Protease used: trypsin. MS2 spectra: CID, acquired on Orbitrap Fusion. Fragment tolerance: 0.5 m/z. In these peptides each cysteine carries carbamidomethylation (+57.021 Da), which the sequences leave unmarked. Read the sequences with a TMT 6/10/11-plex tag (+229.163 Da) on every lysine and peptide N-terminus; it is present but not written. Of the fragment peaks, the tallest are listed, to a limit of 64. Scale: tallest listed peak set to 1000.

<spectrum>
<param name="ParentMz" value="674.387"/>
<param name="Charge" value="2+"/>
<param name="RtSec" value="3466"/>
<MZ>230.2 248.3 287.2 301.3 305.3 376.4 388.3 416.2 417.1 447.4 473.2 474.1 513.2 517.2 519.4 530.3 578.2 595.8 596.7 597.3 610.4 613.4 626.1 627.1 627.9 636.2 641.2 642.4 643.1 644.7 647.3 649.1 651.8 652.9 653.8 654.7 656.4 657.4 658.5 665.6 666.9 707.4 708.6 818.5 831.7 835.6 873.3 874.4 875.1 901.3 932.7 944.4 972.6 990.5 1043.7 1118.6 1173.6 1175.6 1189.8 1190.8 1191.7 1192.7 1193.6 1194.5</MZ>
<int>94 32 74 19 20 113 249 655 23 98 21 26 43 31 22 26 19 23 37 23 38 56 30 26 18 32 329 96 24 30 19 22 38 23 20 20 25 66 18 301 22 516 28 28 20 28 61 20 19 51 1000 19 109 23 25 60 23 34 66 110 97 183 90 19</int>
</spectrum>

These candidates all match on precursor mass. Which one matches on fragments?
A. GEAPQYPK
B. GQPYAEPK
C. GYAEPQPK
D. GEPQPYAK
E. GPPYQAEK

D, GEPQPYAK. Matched ions (b and y): 8 for A, 5 for B, 5 for C, 12 for D and 4 for E.

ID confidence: 99%
Explained peaks: y_1 (376.4), y_2 (447.4), y_3 (610.4), y_4 (707.4), y_5 (835.6), y_6 (932.7), b_1 (287.2), b_2 (416.2), b_3 (513.2), b_4 (641.2), b_6 (901.3), b_7 (972.6), y_5-17 (818.5), y_7-18 (1043.7), a_2 (388.3), a_4 (613.4), parent-18^2+ (665.6), b_2 isotope (417.1), b_4 isotope (642.4)